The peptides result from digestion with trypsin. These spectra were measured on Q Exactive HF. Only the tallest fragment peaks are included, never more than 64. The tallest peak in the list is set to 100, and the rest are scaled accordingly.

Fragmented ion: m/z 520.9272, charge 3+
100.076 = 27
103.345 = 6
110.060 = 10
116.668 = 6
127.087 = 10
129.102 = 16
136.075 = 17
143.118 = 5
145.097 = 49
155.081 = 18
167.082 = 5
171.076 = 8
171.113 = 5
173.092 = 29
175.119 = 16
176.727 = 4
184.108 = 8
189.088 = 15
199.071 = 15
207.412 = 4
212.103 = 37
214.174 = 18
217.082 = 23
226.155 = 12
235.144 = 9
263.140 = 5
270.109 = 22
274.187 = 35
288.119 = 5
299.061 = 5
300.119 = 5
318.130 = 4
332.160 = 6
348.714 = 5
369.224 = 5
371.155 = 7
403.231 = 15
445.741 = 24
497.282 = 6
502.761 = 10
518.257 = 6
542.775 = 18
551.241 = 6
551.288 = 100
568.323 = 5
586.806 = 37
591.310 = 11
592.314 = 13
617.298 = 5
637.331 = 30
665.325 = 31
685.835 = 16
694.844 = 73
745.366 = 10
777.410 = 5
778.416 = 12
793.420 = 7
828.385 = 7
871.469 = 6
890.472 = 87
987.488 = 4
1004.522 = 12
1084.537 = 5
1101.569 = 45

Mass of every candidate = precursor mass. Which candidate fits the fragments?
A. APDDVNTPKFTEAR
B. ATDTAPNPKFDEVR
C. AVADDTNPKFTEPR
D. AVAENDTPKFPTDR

Answer: B

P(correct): 0.99
Fragment annotation:
| m/z | ion |
|---|---|
| 145.097 | a2 |
| 155.081 | b2-H2O |
| 173.092 | b2 |
| 175.119 | y1 |
| 184.108 | internal-PN-CO |
| 189.088 | internal-TD-CO |
| 199.071 | internal-TD-H2O |
| 212.103 | internal-PN |
| 217.082 | internal-TD |
| 226.155 | internal-PK |
| 270.109 | b3-H2O |
| 274.187 | y2 |
| 288.119 | b3 |
| 300.119 | internal-TDT-H2O |
| 318.130 | internal-TDT |
| 371.155 | b4-H2O |
| 403.231 | y3 |
| 445.741 | y7(2+) |
| 502.761 | y8(2+) |
| 518.257 | y4 |
| 542.775 | y9-NH3(2+) |
| 551.288 | y9(2+) |
| 586.806 | y10(2+) |
| 637.331 | y11(2+) |
| 665.325 | y5 |
| 685.835 | y12-H2O(2+) |
| 694.844 | y12(2+) |
| 745.366 | y13(2+) |
| 793.420 | y6 |
| 890.472 | y7 |
| 987.488 | y8-NH3 |
| 1004.522 | y8 |
| 1084.537 | y9-NH3 |
| 1101.569 | y9 |